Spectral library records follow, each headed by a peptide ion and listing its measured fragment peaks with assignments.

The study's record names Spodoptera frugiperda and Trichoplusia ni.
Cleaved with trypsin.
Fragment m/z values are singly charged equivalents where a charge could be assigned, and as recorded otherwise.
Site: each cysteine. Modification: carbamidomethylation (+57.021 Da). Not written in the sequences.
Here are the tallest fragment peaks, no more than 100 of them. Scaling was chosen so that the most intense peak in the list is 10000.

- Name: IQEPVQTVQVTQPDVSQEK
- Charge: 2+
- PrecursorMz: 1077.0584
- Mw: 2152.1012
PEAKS
129.103;332 <y1-H2O+>
131.118;950
147.113;406 <y1+>
169.134;1797 <int PV-CO>
175.119;312
197.129;1338 <int PV>
201.123;190 <int TV>
209.091;266
212.103;770 <int QT-H2O>
213.087;544 <int PD>
214.155;656 <a2+>
216.098;349 <int SQ>
225.123;1086 <b2-NH3+>
228.134;1025 <int VQ>
230.114;894 <int QT>
240.098;361 <int QE-H2O>
241.081;272
242.150;3596 <b2+>
258.108;1545 <int QE>
258.144;454 <y2-H2O+>
276.156;662 <y2+>
280.166;624
284.160;372
294.145;351
296.194;303
308.160;312
311.172;764 <int VQT-H2O>
312.154;866 <int PDV>
325.187;4287 <int PVQ>
329.182;966 <int VQT>
343.197;275 <a3+>
345.140;259 <int SQE>
355.161;316 <int QEP>
371.193;2062 <b3+>
386.204;448 <y3-H2O+>
387.187;504 <y3-NH3+>
399.188;320 <int PDVS>
404.214;522 <y3+>
408.223;1918
426.237;1804 <int PVQT>
436.219;496
437.204;398
439.230;299
440.213;624 <int QPDV>
454.230;533 <int QEPV>
457.239;468 <int QTVQ>
491.247;3459 <y4+>
493.244;195
507.293;1260
509.232;217
511.288;197
519.255;1047
525.305;679 <int PVQTV>
527.245;433 <int PDVSQ>
537.270;720
539.281;399
556.309;220
567.315;417 <b5+>
576.267;324
582.287;205
590.315;2617 <y5+>
618.325;648
628.292;240
636.338;514
648.300;227
653.361;1022 <int PVQTVQ>
656.288;551 <int PDVSQE>
674.298;186
681.245;288
695.373;359 <b6+>
705.341;331 <y6+>
734.409;220
750.376;188
752.431;548
764.386;244
768.393;206
778.405;265 <b7-H2O+>
784.384;418 <y7-H2O+>
785.380;663
796.421;236 <b7+>
802.394;10000 <y7+>
835.461;245
863.462;210
912.442;361 <y8-H2O+>
913.428;1780 <y8-NH3+>
930.452;609 <y8+>
981.539;311
1013.489;612 <y9-H2O+>
1031.501;4102 <y9+>
1130.570;2109 <y10+>
1223.603;237
1240.626;266 <y11-H2O+>
1241.603;2280 <y11-NH3+>
1258.628;2085 <y11+>
1357.697;1587 <y12+>
1458.745;1893 <y13+>
1569.774;609 <y14-NH3+>
1586.810;526 <y14+>
1764.905;264 <y16-H2O+>
1782.924;770 <y16+>
$$$$
ID confidence: almost certain, 99%